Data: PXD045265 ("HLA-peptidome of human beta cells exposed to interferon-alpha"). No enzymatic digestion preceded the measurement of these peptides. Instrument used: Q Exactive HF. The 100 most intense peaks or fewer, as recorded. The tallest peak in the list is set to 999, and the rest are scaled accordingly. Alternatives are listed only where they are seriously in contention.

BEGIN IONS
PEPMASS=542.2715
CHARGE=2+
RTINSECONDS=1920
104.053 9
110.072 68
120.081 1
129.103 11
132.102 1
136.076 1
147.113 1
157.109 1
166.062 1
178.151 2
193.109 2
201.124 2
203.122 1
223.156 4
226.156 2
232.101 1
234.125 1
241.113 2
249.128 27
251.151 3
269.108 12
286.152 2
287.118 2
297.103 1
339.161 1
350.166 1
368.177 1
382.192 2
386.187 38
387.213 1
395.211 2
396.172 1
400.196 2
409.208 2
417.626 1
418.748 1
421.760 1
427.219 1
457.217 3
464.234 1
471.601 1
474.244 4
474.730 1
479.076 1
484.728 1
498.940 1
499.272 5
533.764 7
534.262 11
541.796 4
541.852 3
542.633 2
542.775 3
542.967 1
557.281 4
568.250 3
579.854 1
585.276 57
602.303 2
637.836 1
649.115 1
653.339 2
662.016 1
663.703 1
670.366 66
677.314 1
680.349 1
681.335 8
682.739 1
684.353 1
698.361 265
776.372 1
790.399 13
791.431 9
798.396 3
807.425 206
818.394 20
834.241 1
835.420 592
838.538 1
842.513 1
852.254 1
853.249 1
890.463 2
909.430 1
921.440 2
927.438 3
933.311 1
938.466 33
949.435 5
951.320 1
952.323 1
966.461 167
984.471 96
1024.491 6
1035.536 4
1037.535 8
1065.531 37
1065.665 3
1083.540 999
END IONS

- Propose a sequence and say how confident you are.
  * RENGQLHMV, probability 0.99

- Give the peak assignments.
  Imm-M at 104.053; Imm-H at 110.072; int LH-CO at 223.156; int HM-CO at 241.113; y(2) at 249.128; int LH at 251.151; int HM at 269.108; b(2) at 286.152; y(3)-H2O at 368.177; int LHM at 382.192; y(3) at 386.187; b(3) at 400.196; b(7)-H2O^2 at 409.208; b(4) at 457.217; b(8)-H2O^2 at 474.730; y(4) at 499.272; parent-NH3^2 at 533.764; a(5) at 557.281; b(5)-NH3 at 568.250; b(5) at 585.276; a(6) at 670.366; b(6)-H2O at 680.349; b(6)-NH3 at 681.335; y(6) at 684.353; b(6) at 698.361; y(7) at 798.396; a(7) at 807.425; b(7)-NH3 at 818.394; b(7) at 835.420; y(8)-H2O at 909.430; y(8) at 927.438; a(8) at 938.466; b(8)-NH3 at 949.435; b(8) at 966.461; parent at 1083.540

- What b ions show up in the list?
  b2, b3, b4, b5, b6, b7 and b8.

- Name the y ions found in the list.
  y2, y3, y4, y6, y7 and y8.

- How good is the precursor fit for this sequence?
  Theoretical m/z 542.2718; mass error -0.6 ppm.